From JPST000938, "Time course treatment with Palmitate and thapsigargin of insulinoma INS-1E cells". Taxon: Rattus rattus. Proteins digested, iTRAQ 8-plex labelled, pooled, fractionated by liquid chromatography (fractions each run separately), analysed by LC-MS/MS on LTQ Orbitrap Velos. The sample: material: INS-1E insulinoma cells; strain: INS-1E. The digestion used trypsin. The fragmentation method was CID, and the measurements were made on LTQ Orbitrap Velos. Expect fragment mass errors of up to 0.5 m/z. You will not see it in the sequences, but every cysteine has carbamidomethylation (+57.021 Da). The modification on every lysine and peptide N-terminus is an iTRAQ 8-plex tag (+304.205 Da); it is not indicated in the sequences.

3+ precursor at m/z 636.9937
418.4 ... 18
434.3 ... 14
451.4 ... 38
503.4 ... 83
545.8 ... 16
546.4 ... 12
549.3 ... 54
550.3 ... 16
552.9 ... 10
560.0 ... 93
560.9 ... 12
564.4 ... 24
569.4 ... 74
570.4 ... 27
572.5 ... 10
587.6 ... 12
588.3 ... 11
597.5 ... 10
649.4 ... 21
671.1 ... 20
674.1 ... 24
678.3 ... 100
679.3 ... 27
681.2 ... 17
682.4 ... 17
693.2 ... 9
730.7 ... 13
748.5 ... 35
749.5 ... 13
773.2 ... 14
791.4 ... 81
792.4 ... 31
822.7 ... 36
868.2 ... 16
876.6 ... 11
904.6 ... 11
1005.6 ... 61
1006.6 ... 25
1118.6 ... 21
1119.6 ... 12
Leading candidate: ICAVQEIIEDCVR (90%)
Molecular formula: C73[13C]7H137N22[15N]O26S2
Monoisotopic mass: 1907.9752 Da
Precursor mass error: -8.3 ppm
Share of listed intensity explained: 67%
Cleavages seen: 10 of 12
Protein match: BAG family molecular chaperone regulator 5 (Bag5, Q5QJC9)
Position in protein: 156-168
Observed mass: 1907.959 Da
Order taken from the database: C2-A3, C11-V12
Matched peaks:
418.4 ... 18 b1
434.3 ... 14 y3
451.4 ... 38 unknown
503.4 ... 83 b6²⁺
545.8 ... 16 unknown
546.4 ... 12 unknown
549.3 ... 54 y4
550.3 ... 16 y4 isotope
552.9 ... 10 unknown
560.0 ... 93 b7²⁺
560.9 ... 12 unknown
564.4 ... 24 unknown
569.4 ... 74 unknown
570.4 ... 27 unknown
572.5 ... 10 y9-H2O²⁺
587.6 ... 12 unknown
588.3 ... 11 unknown
597.5 ... 10 unknown
649.4 ... 21 b3
671.1 ... 20 unknown
674.1 ... 24 unknown
678.3 ... 100 y5
679.3 ... 27 y5 isotope
681.2 ... 17 b9²⁺
682.4 ... 17 unknown
693.2 ... 9 unknown
730.7 ... 13 unknown
748.5 ... 35 b4
749.5 ... 13 b4 isotope
773.2 ... 14 unknown
791.4 ... 81 y6
792.4 ... 31 y6 isotope
822.7 ... 36 unknown
868.2 ... 16 b12²⁺
876.6 ... 11 b5
904.6 ... 11 y7
1005.6 ... 61 b6
1006.6 ... 25 b6 isotope
1118.6 ... 21 b7
1119.6 ... 12 b7 isotope